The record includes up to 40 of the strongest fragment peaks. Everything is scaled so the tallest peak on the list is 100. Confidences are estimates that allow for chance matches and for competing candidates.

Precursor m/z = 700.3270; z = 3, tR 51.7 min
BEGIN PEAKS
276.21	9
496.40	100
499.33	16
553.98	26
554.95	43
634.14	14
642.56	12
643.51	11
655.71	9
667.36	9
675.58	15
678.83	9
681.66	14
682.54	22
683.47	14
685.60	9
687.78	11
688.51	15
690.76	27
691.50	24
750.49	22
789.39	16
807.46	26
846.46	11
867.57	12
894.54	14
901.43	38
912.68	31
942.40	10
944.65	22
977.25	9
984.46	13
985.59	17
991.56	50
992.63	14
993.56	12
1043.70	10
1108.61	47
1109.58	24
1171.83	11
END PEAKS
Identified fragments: 276.21 (y2), 496.40 (y9(2+)), 553.98 (y10(2+)), 554.95 (b10(2+)), 655.71 (y12(2+)), 675.58 (b13(2+)), 750.49 (y6), 789.39 (b7), 807.46 (y7), 846.46 (b8), 894.54 (y8), 912.68 (b17(2+)), 977.25 (b18(2+)), 991.56 (y9), 992.63 (y9 M+1), 1108.61 (b10), 1109.58 (b10 M+1)
Leading candidate: LKDDGPYGFDPSGPVYDEK (confidence 99%)
Precursor mass error: +2.9 ppm; Share of listed intensity explained: 57%; Bond coverage: 9 of 18; Protein match: Uncharacterized protein, PH0010 family/AmmeMemoRadiSam system protein A/AmmeMemoRadiSam system protein B (SAMN02745229_02423, A0A1M5ZLN6); Species: Butyrivibrio fibrisolvens

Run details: Sample conditions: medium: YCFA medium. Enzymatic digestion was performed using trypsin. Acquired with CID fragmentation. The fragment scans are low resolution (about ±0.5 m/z).